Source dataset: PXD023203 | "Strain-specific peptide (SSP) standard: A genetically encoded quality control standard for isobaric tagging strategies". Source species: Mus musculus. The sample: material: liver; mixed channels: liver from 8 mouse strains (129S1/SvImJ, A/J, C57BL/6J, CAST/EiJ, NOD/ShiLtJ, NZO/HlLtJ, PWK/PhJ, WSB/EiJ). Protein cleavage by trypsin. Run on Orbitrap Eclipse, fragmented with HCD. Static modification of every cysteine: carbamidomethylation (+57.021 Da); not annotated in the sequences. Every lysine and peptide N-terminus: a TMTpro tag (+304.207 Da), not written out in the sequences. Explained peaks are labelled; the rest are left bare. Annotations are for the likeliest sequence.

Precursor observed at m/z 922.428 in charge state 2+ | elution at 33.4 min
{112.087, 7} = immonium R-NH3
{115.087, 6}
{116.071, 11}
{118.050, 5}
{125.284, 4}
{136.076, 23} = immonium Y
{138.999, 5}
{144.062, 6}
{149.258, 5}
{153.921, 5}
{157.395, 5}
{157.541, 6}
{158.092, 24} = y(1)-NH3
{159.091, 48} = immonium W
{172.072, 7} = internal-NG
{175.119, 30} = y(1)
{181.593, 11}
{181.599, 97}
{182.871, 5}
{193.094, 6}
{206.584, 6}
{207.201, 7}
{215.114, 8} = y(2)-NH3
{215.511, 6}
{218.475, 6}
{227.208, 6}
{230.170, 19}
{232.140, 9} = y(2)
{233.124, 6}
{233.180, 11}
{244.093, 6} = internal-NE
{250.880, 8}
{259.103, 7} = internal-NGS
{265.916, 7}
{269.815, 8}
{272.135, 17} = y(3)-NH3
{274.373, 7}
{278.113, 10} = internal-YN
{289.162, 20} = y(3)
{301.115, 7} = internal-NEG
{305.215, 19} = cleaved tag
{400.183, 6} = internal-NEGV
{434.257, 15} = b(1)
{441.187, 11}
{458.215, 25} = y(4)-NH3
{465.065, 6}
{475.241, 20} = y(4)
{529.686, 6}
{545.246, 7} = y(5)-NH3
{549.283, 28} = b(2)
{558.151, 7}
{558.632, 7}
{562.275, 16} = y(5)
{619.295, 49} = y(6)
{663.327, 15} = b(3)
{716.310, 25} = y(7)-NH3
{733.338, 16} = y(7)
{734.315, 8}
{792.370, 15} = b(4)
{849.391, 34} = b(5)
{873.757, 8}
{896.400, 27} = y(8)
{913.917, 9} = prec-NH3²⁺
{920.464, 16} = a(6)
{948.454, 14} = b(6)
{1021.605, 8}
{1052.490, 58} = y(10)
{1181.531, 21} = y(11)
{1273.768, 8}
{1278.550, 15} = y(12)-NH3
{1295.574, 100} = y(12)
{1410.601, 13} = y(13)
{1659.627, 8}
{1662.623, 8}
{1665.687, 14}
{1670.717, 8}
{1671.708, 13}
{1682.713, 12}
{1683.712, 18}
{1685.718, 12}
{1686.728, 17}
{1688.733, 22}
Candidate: EDNEGVYNGSWGGR (99%)
Explained intensity: 63%; Backbone bonds with an ion: 13 of 13; Protein match: Alpha-aminoadipic semialdehyde dehydrogenase (Aldh7a1, Q9DBF1); Position in protein: 49-62; Taxon: Mus musculus; Precursor neutral mass: 1842.841 Da